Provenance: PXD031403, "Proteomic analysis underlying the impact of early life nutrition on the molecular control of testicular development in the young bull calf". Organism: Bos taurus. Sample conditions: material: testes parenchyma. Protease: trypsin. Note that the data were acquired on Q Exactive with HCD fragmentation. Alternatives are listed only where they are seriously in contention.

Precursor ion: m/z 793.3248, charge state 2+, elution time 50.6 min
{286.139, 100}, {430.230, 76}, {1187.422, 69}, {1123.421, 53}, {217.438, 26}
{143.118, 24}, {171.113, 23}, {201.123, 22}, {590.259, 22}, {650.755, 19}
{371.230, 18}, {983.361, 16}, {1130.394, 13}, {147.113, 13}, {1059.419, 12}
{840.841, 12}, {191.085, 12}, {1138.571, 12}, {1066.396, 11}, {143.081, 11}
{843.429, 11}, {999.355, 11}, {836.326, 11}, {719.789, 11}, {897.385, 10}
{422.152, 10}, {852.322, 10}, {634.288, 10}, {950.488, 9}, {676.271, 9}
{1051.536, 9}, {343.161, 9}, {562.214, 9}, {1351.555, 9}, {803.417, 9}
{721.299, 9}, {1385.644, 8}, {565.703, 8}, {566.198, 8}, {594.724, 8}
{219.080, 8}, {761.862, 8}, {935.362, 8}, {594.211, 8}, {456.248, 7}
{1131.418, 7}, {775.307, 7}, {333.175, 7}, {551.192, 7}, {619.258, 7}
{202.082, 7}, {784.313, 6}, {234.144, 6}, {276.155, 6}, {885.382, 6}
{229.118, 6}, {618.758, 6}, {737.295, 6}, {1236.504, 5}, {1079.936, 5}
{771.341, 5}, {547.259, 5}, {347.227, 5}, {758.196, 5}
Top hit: GLDIGM[+15.9949]M[+15.9949]DMC[+57.0215]PGEK [0.50]; alternatively GLDIGM[+15.9949]MDM[+15.9949]C[+57.0215]PGEK [0.35]; alternatively GLDIGMM[+15.9949]DM[+15.9949]C[+57.0215]PGEK [0.15]
Source protein: peptidylprolyl isomerase (FKBP7, F6RD06)
Neutral mass: 1584.635 Da
Peak assignments (first sequence): b3 at 286.139; y4 at 430.230; y10 at 1187.422; y10-CH4SO at 1123.421; a2 at 143.118; b2 at 171.113; internal LD-CO at 201.123; y5 at 590.259; y11 2+ at 650.755; y8 at 983.361; y9 at 1130.394; y1 at 147.113; y9-CH4SO at 1066.396; y7 at 836.326; y10-CH4SO 2+ at 562.214; y6 at 721.299; y9 2+ at 565.703; y10 2+ at 594.211; b5 at 456.248; y3 at 333.175; y11-CH4SO 2+ M+1 at 619.258; precursor-H2O 2+ at 784.313; y2 at 276.155; internal LD at 229.118; y11-CH4SO 2+ at 618.758; y11-CH4SO at 1236.504